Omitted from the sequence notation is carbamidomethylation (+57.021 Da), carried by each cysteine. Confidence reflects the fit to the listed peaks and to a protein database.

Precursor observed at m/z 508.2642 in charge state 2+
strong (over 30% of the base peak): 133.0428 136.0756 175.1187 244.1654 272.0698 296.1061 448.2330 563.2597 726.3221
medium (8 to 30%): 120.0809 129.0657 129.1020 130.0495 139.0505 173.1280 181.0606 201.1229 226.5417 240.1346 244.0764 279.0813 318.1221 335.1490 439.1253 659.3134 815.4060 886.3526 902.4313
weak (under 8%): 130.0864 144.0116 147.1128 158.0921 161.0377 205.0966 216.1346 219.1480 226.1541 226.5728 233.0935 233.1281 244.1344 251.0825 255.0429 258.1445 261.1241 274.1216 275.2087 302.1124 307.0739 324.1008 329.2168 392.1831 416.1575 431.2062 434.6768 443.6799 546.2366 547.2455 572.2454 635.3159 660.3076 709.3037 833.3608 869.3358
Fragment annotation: y1-H2O 129.1020, y1-NH3 130.0864, y1 147.1128, a2 173.1280, b2 201.1229, y2-H2O 226.1541, b3-H2O 240.1346, y2 244.1654, b3 258.1445, y6 659.3134, y8 815.4060, y9 902.4313
Top hit: LSGVGGWDPK - 0.90
Theoretical neutral mass: 1014.5134 Da; Mass error: +0.4 ppm; Backbone bonds with an ion: 6 of 9; Taxon: Fervidobacterium pennivorans; Neutral mass: 1014.514 Da; Order taken from the database: G5-D8

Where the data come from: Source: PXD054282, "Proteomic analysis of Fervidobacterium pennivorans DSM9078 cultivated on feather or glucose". The origin of the sample is Fervidobacterium pennivorans DSM 9078. Sample conditions: strain: DSM 9078; genome: CP003260. Cleavage enzyme: trypsin. Instrument | Orbitrap Exploris 480.